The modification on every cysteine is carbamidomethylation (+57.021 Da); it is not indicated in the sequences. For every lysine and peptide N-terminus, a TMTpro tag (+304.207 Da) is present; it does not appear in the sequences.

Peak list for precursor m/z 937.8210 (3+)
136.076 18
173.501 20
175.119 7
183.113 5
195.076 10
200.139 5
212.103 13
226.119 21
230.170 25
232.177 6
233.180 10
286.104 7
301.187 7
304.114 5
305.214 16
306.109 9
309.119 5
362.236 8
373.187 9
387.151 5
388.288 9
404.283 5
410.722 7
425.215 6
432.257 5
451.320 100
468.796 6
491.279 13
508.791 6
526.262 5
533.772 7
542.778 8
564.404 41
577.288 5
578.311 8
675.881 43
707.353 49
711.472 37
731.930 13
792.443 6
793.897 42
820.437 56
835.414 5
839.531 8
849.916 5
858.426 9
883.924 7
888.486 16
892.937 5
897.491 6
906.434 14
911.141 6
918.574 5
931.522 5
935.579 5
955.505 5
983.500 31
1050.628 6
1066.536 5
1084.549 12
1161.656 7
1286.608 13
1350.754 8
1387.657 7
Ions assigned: y1 +K = 451.320, y2 +I = 564.404, y3 +F = 711.472, y4 +Q = 839.531, y5++ +P = 468.796, y6 +N = 1050.628, b1 +G = 362.236, b2 +E = 491.279, b3 +S = 578.311, b4 +E = 707.353, b5 +L = 820.437, b6 +Y = 983.500, b7 +T = 1084.549, b9 +SD = 1286.608, b10 +T = 1387.657, y7-NH3 = 1161.656, b7-H2O = 1066.536, a5 = 792.443, a6 = 955.505, internal NP = 212.103, internal PQ = 226.119, internal TSD-H2O = 286.104, internal TSD = 304.114, internal PQF = 373.187, imm. Y = 136.076, whole tag = 305.214
Shortlist:
1. GESELYTSDTVM[+15.9949]QNPQFIK 90%
Chemical formula: C111[13C]14H197N25[15N]4O41S | Mass error: +4.2 ppm | Share of listed intensity explained: 58% | Bond coverage: 15 of 18 | Taxon: Rattus norvegicus | Measured neutral mass: 2810.441 Da | Residues the ladder does not order: S8-D9, V11-Q13

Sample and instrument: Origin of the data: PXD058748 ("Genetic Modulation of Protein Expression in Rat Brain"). Sampled organism(s): Rattus norvegicus. Experimental condition: material: whole brain. The peptides result from digestion with trypsin. Instrument: Orbitrap Fusion (fragmentation by HCD).